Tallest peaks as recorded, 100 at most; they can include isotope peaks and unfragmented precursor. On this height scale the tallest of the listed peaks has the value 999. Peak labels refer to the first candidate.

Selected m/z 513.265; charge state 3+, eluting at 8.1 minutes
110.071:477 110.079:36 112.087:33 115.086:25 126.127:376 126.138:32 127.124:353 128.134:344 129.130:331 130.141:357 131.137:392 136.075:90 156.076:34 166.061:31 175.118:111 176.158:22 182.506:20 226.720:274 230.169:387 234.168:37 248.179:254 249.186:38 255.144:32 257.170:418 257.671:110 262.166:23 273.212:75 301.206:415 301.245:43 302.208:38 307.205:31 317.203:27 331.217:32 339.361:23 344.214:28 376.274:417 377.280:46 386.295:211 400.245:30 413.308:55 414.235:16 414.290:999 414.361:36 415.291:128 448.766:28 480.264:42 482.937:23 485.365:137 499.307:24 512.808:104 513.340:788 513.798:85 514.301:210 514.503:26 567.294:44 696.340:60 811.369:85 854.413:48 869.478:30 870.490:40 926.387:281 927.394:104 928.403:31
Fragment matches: 110.071 imm. H | 126.127 tag reporter | 127.124 tag reporter | 128.134 tag reporter | 129.130 tag reporter | 130.141 tag reporter | 131.137 tag reporter | 136.075 imm. Y | 230.169 cleaved tag | 257.170 y2^2 | 257.671 y2^2+i | 317.203 b1 | 376.274 y1 | 377.280 y1+i | 480.264 b2 | 567.294 b3 | 696.340 b4 | 811.369 b5 | 926.387 b6 | 927.394 b6+i | 928.403 b6+2i
Possible sequences:
* [TMT6plex]-SYSEDDVHK[TMT6plex], probability 0.99
Mods: a TMT 6/10/11-plex tag on the N-terminus and a TMT 6/10/11-plex tag on K9
Formula: C61[13C]8H106N14[15N]2O23
Calculated mass: 1536.7826 Da
Share of listed intensity explained: 50%
Bond coverage: 8 of 8
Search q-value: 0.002
Observed mass: 1536.773 Da

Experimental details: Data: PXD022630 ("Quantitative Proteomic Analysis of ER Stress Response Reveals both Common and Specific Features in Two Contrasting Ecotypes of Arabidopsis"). Sample species: Arabidopsis thaliana. Sample conditions: material: whole seedlings. The digest was prepared with trypsin. These are HCD spectra acquired on Q Exactive.